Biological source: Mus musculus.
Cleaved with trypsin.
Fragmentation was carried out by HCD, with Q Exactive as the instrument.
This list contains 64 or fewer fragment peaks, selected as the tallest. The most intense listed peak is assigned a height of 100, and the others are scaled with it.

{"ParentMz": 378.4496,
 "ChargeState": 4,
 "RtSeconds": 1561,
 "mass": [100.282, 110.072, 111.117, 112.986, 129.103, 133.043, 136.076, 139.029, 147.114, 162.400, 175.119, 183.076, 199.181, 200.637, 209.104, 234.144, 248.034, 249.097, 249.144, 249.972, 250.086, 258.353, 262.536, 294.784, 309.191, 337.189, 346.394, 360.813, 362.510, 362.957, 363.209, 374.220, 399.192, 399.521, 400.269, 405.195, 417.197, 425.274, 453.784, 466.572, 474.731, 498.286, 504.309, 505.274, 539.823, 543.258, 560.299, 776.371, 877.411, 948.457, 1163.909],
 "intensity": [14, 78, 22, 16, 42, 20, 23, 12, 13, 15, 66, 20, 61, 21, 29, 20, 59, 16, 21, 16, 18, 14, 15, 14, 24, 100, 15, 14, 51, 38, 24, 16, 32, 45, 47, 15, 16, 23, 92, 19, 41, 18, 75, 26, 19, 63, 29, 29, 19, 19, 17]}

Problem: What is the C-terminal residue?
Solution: R = arginine.

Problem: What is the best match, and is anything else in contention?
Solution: LLAQHATSEC[Carbamidomethyl]PKR 0.99

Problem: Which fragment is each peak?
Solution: imm(H) at 110.072; y1 at 175.119; y9(2+) at 543.258; a2 at 199.181; y9(3+) at 362.510; y3 at 400.269; y8(2+) at 474.731; y4 at 560.299; y6 at 776.371; y3(2+) at 200.637; imm(C(cam)) at 133.043; y12(3+) at 466.572; y8 at 948.457; y7 at 877.411; y10(3+) at 405.195

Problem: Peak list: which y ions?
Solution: y1, y3, y4, y6, y7, y8, y9, y10 and y12.

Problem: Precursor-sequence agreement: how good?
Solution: The calculated m/z comes out at 378.4503, for an error of -1.9 ppm.

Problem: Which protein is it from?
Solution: TNF receptor-associated factor 4 (Traf4, Q61382), residues 179 to 191.